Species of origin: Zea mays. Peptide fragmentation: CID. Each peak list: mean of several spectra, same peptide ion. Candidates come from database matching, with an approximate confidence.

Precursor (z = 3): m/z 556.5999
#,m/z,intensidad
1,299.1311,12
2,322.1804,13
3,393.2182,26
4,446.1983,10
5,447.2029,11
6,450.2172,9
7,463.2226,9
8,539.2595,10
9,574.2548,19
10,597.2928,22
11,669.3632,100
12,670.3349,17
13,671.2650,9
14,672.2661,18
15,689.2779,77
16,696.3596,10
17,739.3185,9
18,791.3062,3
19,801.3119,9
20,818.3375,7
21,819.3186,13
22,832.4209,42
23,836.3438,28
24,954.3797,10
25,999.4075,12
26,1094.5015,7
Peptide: PSNFQDFYIYAFR
Reliability: near certain, 99%
Modified residues: none
Monoisotopic mass: 1666.7780 Da
Matched intensity: 75%
Backbone bonds with an ion: 8 of 12
Peak annotations: 669.3632 = y5, 689.2779 = b6, 832.4209 = y6, 836.3438 = b7, 393.2182 = y3, 574.2548 = b5, 819.3186 = b7-NH3, 322.1804 = y2, 999.4075 = b8, 299.1311 = b3, 446.1983 = b4, 539.2595 = y4-NH3, 671.2650 = b6-H2O, 818.3375 = b7-H2O, 1094.5015 = y8